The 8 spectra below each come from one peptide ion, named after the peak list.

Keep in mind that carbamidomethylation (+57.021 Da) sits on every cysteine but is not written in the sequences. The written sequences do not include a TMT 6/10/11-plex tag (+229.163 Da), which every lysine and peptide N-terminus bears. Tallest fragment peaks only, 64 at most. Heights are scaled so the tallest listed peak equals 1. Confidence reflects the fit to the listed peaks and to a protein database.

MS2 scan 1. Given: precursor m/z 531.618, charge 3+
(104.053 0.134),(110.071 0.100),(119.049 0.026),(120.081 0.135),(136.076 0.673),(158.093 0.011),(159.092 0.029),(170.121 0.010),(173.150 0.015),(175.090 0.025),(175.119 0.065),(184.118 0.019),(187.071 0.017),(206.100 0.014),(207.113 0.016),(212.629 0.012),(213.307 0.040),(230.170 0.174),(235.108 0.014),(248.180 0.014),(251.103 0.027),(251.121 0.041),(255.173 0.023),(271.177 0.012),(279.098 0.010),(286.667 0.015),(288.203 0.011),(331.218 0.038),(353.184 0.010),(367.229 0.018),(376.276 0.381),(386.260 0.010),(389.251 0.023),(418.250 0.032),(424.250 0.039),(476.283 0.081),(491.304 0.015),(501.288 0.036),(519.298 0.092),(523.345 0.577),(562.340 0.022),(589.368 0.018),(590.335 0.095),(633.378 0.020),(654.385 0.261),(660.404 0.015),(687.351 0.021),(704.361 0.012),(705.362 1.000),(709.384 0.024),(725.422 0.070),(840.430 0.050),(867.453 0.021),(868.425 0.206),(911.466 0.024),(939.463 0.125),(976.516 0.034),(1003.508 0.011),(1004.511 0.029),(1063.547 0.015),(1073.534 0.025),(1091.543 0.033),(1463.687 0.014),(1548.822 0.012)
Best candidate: TSTADYAMFK
Certainty: 0.99
Assigned peaks: 376.28 -> y(1); 523.35 -> y(2); 654.39 -> y(3); 725.42 -> y(4); 1003.51 -> y(6); 331.22 -> b(1); 418.25 -> b(2); 519.30 -> b(3); 590.34 -> b(4); 705.36 -> b(5); 868.43 -> b(6); 939.46 -> b(7); 501.29 -> b(3)-H2O; 687.35 -> b(5)-H2O; 491.30 -> a(3); 562.34 -> a(4); 840.43 -> a(6); 911.47 -> a(7); 187.07 -> internal AD; 207.11 -> internal YA-CO; 235.11 -> internal YA; 251.10 -> internal DY-CO; 279.10 -> internal DY; 104.05 -> imm. M; 120.08 -> imm. F; 136.08 -> imm. Y; 230.17 -> tag ion

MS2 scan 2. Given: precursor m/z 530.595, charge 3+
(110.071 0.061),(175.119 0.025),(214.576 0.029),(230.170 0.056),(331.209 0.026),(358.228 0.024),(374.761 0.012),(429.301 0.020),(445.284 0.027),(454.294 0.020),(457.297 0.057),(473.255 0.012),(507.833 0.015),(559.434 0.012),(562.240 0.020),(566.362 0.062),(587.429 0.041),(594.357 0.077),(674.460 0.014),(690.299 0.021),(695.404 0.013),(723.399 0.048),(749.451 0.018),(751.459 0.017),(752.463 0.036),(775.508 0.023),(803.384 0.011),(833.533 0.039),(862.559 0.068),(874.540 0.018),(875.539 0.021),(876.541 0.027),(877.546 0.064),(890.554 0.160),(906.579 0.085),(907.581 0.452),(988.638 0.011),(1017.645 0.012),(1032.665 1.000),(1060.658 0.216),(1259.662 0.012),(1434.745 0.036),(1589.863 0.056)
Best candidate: QVHEIQSCM[+15.9949]GR
Certainty: 0.90
Assigned peaks: 175.12 -> y(1); 358.23 -> b(1); 457.30 -> b(2); 594.36 -> b(3); 723.40 -> b(4); 562.24 -> y(5)-CH4SO; 690.30 -> y(6)-CH4SO; 803.38 -> y(7)-CH4SO; 429.30 -> a(2); 566.36 -> a(3); 695.40 -> a(4); 110.07 -> imm. H; 230.17 -> tag ion

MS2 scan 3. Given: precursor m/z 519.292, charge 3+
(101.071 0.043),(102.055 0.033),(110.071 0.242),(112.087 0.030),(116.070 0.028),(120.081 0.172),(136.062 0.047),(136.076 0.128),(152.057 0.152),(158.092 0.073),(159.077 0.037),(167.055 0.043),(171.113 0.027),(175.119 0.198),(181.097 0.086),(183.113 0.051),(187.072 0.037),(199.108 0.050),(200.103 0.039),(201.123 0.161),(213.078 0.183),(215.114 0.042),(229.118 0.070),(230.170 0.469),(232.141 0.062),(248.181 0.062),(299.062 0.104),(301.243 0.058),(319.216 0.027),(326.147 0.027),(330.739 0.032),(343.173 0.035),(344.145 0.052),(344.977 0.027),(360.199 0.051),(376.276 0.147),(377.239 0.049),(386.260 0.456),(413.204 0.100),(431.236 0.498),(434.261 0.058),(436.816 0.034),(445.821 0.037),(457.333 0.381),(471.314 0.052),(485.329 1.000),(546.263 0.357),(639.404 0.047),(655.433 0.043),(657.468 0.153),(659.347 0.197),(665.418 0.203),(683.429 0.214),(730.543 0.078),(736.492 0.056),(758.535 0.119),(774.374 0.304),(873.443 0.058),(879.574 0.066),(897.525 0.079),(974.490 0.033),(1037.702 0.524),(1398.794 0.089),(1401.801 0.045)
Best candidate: VGVPTVDLDAQGR
Certainty: 0.99
Assigned peaks: 175.12 -> y(1); 232.14 -> y(2); 360.20 -> y(3); 431.24 -> y(4); 546.26 -> y(5); 659.35 -> y(6); 774.37 -> y(7); 873.44 -> y(8); 974.49 -> y(9); 386.26 -> b(2); 485.33 -> b(3); 683.43 -> b(5); 897.53 -> b(7); 158.09 -> y(1)-NH3; 215.11 -> y(2)-NH3; 343.17 -> y(3)-NH3; 665.42 -> b(5)-H2O; 301.24 -> a(1); 457.33 -> a(3); 655.43 -> a(5); 159.08 -> internal DA-CO; 171.11 -> internal PT-CO; 181.10 -> internal PT-H2O; 183.11 -> internal TV-H2O; 187.07 -> internal DA; 199.11 -> internal PT; 200.10 -> internal AQ; 201.12 -> internal TV; 229.12 -> internal DL; 344.15 -> internal DLD; 413.20 -> internal PTVD; 101.07 -> imm. Q; 112.09 -> imm. R-NH3; 230.17 -> tag ion

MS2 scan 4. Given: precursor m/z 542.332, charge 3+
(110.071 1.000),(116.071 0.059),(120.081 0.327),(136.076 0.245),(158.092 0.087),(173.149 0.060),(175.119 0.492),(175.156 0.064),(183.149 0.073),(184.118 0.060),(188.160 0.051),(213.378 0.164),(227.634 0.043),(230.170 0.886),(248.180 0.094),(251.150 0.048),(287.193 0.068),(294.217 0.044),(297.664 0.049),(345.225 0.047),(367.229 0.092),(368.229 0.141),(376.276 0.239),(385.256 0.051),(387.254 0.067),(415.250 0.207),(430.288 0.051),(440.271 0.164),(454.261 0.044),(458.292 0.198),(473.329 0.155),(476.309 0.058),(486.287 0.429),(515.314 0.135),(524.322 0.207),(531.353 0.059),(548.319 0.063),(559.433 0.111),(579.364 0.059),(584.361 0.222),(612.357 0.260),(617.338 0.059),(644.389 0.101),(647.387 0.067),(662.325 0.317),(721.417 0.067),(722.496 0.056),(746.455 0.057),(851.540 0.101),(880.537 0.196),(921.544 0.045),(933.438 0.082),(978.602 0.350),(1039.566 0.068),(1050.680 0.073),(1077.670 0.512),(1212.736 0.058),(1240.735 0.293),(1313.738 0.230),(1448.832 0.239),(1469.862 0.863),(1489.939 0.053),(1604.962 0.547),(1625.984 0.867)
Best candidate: KYEVVYPIR
Certainty: 0.99
Assigned peaks: 175.12 -> y(1); 385.26 -> y(3); 548.32 -> y(4); 647.39 -> y(5); 746.46 -> y(6); 294.22 -> b(1)++; 440.27 -> b(3)++; 978.60 -> b(4); 1077.67 -> b(5); 1240.74 -> b(6); 158.09 -> y(1)-NH3; 368.23 -> y(3)-NH3; 612.36 -> b(6)-NH3++; 559.43 -> a(1); 722.50 -> a(2); 851.54 -> a(3); 1212.74 -> a(6); 136.08 -> imm. Y; 230.17 -> tag ion

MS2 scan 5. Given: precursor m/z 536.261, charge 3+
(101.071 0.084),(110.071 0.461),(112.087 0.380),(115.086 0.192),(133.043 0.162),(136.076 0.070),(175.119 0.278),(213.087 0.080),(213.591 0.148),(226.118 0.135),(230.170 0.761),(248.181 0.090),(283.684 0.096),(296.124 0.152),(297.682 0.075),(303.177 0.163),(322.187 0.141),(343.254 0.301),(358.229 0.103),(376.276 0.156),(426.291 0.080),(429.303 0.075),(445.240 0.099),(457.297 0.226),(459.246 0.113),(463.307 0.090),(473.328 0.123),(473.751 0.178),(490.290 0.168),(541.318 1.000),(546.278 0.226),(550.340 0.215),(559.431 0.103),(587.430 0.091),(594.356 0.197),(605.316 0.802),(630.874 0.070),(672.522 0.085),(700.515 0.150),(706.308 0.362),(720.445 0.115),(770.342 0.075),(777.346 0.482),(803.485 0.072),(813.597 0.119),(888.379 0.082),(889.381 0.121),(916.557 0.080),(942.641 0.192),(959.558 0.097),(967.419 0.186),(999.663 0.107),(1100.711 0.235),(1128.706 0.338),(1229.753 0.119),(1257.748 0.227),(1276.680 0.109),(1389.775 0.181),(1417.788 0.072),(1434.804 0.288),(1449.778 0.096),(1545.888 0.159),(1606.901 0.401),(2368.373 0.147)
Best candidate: LM[+15.9949]DPQACSHFR
Certainty: 0.99
Assigned peaks: 175.12 -> y(1); 322.19 -> y(2); 459.25 -> y(3); 546.28 -> y(4); 706.31 -> y(5); 777.35 -> y(6); 343.25 -> b(1); 490.29 -> b(2); 605.32 -> b(3); 888.38 -> y(7)-NH3; 426.29 -> b(2)-CH4SO; 541.32 -> b(3)-CH4SO; 101.07 -> imm. Q; 110.07 -> imm. H; 112.09 -> imm. R-NH3; 133.04 -> imm. C(cam); 230.17 -> tag ion

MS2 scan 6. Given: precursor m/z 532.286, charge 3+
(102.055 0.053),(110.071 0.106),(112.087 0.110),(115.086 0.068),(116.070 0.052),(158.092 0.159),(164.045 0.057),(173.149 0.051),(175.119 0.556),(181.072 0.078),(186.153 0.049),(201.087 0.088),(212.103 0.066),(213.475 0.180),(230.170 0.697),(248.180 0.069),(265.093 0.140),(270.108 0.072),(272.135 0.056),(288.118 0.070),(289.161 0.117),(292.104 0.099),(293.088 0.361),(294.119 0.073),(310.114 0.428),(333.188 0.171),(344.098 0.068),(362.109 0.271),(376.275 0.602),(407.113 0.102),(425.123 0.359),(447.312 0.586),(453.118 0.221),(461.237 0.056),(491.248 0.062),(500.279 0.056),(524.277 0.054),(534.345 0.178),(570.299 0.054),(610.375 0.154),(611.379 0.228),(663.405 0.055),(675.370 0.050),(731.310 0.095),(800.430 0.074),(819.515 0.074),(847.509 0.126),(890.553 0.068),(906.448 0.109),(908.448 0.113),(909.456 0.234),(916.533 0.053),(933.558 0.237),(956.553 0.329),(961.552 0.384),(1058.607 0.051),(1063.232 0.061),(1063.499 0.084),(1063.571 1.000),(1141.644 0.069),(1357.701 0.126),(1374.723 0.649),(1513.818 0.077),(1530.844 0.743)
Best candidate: MKENPM[+15.9949]TNR
Certainty: 0.90
Assigned peaks: 175.12 -> y(1); 289.16 -> y(2); 847.51 -> b(3); 961.55 -> b(4); 1058.61 -> b(5); 158.09 -> y(1)-NH3; 272.14 -> y(2)-NH3; 570.30 -> y(5)-CH4SO; 731.31 -> y(6)-NH3; 1141.64 -> b(6)-CH4SO; 819.52 -> a(3); 933.56 -> a(4); 102.06 -> imm. E; 112.09 -> imm. R-NH3; 230.17 -> tag ion

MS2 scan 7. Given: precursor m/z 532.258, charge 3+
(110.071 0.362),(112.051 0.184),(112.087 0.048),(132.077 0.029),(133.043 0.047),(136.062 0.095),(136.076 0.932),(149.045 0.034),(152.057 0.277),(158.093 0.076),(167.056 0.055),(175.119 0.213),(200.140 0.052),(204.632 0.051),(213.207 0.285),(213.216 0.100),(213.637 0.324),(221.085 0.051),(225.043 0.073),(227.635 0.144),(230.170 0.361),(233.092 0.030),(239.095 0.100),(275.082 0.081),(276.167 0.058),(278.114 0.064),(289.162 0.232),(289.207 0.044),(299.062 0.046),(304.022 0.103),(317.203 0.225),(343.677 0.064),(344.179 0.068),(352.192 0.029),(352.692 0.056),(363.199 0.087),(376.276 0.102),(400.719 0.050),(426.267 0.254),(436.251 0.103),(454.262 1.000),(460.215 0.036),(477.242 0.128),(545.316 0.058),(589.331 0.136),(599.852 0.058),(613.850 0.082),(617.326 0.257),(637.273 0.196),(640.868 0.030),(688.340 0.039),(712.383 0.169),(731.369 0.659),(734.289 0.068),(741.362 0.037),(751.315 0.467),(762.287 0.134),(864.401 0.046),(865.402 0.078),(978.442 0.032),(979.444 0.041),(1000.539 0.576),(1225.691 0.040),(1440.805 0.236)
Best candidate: SHYNINCNSTR
Certainty: 0.99
Assigned peaks: 175.12 -> y(1); 276.17 -> y(2); 363.20 -> y(3); 477.24 -> y(4); 637.27 -> y(5); 751.32 -> y(6); 864.40 -> y(7); 978.44 -> y(8); 317.20 -> b(1); 454.26 -> b(2); 227.64 -> b(2)++; 617.33 -> b(3); 731.37 -> b(4); 158.09 -> y(1)-NH3; 460.22 -> y(4)-NH3; 734.29 -> y(6)-NH3; 436.25 -> b(2)-H2O; 289.21 -> a(1); 426.27 -> a(2); 589.33 -> a(3); 275.08 -> internal NC; 278.11 -> internal YN; 110.07 -> imm. H; 112.09 -> imm. R-NH3; 133.04 -> imm. C(cam); 136.08 -> imm. Y; 230.17 -> tag ion

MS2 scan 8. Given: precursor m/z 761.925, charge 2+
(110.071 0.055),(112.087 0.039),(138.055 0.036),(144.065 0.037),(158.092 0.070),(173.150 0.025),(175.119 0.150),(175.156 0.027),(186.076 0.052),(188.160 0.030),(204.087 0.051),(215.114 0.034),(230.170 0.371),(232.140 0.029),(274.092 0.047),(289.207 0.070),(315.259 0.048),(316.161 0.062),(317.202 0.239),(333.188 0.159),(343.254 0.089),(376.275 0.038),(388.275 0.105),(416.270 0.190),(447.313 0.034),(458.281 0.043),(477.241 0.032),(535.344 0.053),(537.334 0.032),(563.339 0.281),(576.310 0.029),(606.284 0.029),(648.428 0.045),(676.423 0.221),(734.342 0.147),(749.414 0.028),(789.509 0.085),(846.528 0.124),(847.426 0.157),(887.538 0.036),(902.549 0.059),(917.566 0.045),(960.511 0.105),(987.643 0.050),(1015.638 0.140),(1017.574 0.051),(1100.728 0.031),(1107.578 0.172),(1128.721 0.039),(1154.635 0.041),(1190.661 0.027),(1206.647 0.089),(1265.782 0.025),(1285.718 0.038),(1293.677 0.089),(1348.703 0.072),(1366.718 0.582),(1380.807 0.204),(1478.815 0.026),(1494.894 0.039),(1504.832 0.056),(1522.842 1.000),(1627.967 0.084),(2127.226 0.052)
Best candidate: SVFILGASGETGR
Certainty: 0.99
Assigned peaks: 175.12 -> y(1); 232.14 -> y(2); 333.19 -> y(3); 606.28 -> y(6); 734.34 -> y(8); 847.43 -> y(9); 960.51 -> y(10); 1107.58 -> y(11); 1206.65 -> y(12); 317.20 -> b(1); 416.27 -> b(2); 563.34 -> b(3); 676.42 -> b(4); 789.51 -> b(5); 846.53 -> b(6); 917.57 -> b(7); 1190.66 -> b(10); 158.09 -> y(1)-NH3; 215.11 -> y(2)-NH3; 316.16 -> y(3)-NH3; 289.21 -> a(1); 388.28 -> a(2); 535.34 -> a(3); 648.43 -> a(4); 1522.84 -> parent; 112.09 -> imm. R-NH3; 230.17 -> tag ion

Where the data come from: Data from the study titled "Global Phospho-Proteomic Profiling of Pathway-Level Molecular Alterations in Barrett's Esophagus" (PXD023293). The sample originates from Homo sapiens. Pilot study mapping proteome and phosphoproteome changes in Barrett's esophagus lesions versus paired adjacent normal squamous tissue and biopsies from non-Barrett's patients. Two cohorts of ten biopsies each (discovery, deeply fractionated; validation, shallow) were TMT-multiplexed, with phosphopeptide enrichment. Digested with trypsin. Instrument = Q Exactive HF-X. Fragments with a clear isotope pattern were recalculated as singly charged ions.